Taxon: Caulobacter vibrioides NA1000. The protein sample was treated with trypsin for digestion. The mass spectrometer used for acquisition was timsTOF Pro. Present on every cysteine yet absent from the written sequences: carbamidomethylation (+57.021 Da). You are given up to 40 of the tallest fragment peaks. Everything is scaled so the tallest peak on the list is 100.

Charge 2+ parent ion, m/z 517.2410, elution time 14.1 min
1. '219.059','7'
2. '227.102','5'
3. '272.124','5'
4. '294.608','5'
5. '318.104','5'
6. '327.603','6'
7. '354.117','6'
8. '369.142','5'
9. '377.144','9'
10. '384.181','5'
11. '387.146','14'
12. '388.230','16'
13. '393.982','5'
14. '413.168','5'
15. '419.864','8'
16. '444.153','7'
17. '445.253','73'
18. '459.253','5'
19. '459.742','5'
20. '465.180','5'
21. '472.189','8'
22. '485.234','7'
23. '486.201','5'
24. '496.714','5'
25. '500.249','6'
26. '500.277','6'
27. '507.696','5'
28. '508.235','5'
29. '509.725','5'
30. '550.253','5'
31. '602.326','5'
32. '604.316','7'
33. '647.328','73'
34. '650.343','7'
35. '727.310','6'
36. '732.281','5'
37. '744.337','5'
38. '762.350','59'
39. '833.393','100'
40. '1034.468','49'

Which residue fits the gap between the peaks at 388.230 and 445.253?
Gap 57.023: glycine (G), residue mass 57.021.

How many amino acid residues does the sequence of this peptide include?
10 residues in total.

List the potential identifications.
AEADMAGVNR (0.99)

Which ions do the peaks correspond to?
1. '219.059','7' [unassigned]
2. '227.102','5' [unassigned]
3. '272.124','5' [b3+]
4. '294.608','5' [unassigned]
5. '318.104','5' [unassigned]
6. '327.603','6' [unassigned]
7. '354.117','6' [unassigned]
8. '369.142','5' [b4-H2O+]
9. '377.144','9' [unassigned]
10. '384.181','5' [unassigned]
11. '387.146','14' [b4+]
12. '388.230','16' [y3+]
13. '393.982','5' [unassigned]
14. '413.168','5' [unassigned]
15. '419.864','8' [unassigned]
16. '444.153','7' [unassigned]
17. '445.253','73' [y4+]
18. '459.253','5' [unassigned]
19. '459.742','5' [unassigned]
20. '465.180','5' [unassigned]
21. '472.189','8' [unassigned]
22. '485.234','7' [unassigned]
23. '486.201','5' [unassigned]
24. '496.714','5' [unassigned]
25. '500.249','6' [unassigned]
26. '500.277','6' [unassigned]
27. '507.696','5' [unassigned]
28. '508.235','5' [precursor-H2O++]
29. '509.725','5' [unassigned]
30. '550.253','5' [unassigned]
31. '602.326','5' [unassigned]
32. '604.316','7' [unassigned]
33. '647.328','73' [y6+]
34. '650.343','7' [unassigned]
35. '727.310','6' [b8-H2O+]
36. '732.281','5' [unassigned]
37. '744.337','5' [y7-H2O+]
38. '762.350','59' [y7+]
39. '833.393','100' [y8+]
40. '1034.468','49' [unassigned]

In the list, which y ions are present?
y3, y4, y6, y7 and y8.

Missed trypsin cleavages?
Zero.

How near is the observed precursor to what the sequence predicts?
We calculate m/z 517.2402, so the error is +1.6 ppm.

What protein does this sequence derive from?
Octaprenyl diphosphate synthase (CCNA_02198, A0A0H3C986), residues 22 to 31.